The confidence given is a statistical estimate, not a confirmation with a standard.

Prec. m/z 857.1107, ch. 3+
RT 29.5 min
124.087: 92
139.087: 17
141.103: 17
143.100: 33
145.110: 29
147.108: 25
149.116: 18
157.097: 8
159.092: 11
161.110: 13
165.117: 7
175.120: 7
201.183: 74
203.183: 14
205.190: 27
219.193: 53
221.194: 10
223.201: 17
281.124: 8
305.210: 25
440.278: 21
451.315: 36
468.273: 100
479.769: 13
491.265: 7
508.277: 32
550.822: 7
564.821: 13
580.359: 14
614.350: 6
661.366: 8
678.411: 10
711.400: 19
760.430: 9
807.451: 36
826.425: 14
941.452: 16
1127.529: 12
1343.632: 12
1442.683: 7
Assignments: 468.273 (b1) | 451.315 (y1) | 807.451 (b4) | 305.210 (cleaved tag) | 440.278 (a1) | 711.400 (y3) | 941.452 (y5) | 826.425 (y4) | 580.359 (y2) | 1127.529 (y6) | 159.092 (immonium W) | 678.411 (b3) | 614.350 (b8^2)
Peptide call: [iTRAQ8plex]-YPIEHGIITNWDDMEK[iTRAQ8plex] (very high)
Elemental formula: C102[13C]14H177N27[15N]2O34S | Calculated mass: 2568.3144 Da | Mass error: -1.6 ppm | Residues the ladder does not order: P2-I3, H5-I8, T9-N10

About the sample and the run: Derived from Acanthochromis polyacanthus. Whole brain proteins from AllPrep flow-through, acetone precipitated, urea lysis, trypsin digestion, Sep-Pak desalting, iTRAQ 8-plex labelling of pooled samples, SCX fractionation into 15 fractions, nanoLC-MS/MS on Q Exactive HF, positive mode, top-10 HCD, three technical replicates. Conditions of this sample: material: whole brain; time: juvenile, 5 weeks old; extract: protein, tryptic peptides, SCX fractionated; mixed channels: control and elevated CO2 (short-term, long-term, inter-generational) for sensitive and tolerant parental phenotypes. The peptides result from digestion with trypsin. Mass spectrometer: Q Exactive HF.